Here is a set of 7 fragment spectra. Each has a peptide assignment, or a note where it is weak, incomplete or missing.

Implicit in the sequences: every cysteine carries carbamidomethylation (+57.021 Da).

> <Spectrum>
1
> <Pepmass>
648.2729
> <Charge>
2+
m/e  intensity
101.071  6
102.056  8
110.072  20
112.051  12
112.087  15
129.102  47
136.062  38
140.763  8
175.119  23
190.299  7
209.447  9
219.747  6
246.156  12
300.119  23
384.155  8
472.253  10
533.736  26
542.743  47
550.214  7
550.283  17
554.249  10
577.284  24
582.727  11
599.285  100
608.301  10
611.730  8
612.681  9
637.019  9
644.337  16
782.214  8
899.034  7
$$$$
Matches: no peptide assigned
Observed mass: 1294.531 Da

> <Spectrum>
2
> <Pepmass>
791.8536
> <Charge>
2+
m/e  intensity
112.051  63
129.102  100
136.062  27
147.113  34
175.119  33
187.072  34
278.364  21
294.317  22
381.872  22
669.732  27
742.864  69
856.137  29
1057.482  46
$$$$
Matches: none found
Observed mass: 1581.693 Da

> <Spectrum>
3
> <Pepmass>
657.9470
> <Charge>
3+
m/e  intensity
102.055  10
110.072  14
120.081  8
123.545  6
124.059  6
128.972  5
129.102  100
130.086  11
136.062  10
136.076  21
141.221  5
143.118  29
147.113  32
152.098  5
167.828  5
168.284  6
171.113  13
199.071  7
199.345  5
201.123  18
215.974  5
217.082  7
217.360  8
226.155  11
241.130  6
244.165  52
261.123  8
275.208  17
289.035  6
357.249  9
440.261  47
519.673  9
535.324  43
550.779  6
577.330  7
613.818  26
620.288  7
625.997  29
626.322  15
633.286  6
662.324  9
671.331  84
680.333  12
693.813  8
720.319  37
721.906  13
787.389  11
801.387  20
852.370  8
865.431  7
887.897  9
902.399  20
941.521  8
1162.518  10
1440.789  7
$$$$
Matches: no peptide assigned
Observed mass: 1970.819 Da

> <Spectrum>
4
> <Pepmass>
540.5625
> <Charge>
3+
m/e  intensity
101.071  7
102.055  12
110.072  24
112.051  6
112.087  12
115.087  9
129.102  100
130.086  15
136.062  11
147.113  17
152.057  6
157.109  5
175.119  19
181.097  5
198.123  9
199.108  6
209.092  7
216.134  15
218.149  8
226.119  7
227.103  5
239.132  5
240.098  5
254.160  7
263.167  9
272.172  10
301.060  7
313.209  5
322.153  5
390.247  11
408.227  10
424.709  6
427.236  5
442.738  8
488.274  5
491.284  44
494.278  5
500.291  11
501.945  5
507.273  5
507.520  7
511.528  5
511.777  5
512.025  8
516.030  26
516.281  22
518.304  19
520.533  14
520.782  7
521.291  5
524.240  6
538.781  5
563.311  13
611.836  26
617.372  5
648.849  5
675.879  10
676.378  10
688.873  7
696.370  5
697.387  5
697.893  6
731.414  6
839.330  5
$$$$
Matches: unidentified
Observed mass: 1618.666 Da

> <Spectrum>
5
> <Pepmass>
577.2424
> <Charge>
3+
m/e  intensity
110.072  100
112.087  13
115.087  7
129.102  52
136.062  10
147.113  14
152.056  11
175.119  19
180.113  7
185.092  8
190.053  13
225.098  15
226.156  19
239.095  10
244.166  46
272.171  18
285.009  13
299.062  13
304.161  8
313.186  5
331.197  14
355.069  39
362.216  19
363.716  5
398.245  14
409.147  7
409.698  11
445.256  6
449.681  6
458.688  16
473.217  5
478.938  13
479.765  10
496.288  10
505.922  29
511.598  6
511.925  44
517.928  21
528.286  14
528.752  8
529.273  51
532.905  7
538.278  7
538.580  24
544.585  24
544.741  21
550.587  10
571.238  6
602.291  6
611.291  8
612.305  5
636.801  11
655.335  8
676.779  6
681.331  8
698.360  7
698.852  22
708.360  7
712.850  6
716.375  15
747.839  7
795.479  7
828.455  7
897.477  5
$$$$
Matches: {"HSDS[Phospho]IARS[Phospho]PCKSPK": "moderate", "HS[Phospho]DSIARS[Phospho]PCKSPK": "very weak"}
Species: Homo sapiens | Observed mass: 1728.705 Da
Peak assignments for the first candidate: imm. H at 110.072; imm. R-17 at 112.087; y1-18 at 129.102; y1 at 147.113; b2 at 225.098; y2-18 at 226.156; y2 at 244.166; y3-18 at 313.186; y3 at 331.197; b4-98 at 409.147; b8-98(2+) at 458.688; int PCKS at 473.217; p-98(3+) at 544.585; p-18(3+) at 571.238; y5-17 at 602.291; y10(2+) at 612.305; y6-18 at 698.360; y6 at 716.375; y13-98(2+) at 747.839

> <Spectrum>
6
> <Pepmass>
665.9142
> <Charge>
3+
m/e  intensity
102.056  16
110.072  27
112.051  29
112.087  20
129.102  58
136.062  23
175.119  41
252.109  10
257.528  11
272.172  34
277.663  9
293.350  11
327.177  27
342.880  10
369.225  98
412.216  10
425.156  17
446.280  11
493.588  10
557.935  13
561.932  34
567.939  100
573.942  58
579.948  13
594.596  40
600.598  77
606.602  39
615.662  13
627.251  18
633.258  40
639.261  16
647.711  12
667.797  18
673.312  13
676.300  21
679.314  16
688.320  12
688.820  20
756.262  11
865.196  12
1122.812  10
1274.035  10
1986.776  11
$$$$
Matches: unassigned
Observed mass: 1994.721 Da

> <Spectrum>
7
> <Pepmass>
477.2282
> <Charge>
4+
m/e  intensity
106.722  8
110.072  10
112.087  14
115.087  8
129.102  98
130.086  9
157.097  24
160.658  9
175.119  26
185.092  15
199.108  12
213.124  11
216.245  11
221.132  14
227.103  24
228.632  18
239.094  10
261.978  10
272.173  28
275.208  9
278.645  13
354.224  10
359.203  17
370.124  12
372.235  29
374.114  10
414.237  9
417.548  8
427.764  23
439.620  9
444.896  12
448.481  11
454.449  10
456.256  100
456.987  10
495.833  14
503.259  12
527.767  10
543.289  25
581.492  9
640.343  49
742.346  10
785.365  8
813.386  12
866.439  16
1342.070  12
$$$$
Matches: not identified
Observed mass: 1904.884 Da

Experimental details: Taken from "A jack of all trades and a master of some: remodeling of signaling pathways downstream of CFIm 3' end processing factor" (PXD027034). Sample organism: Homo sapiens. Recorded on Q Exactive HF.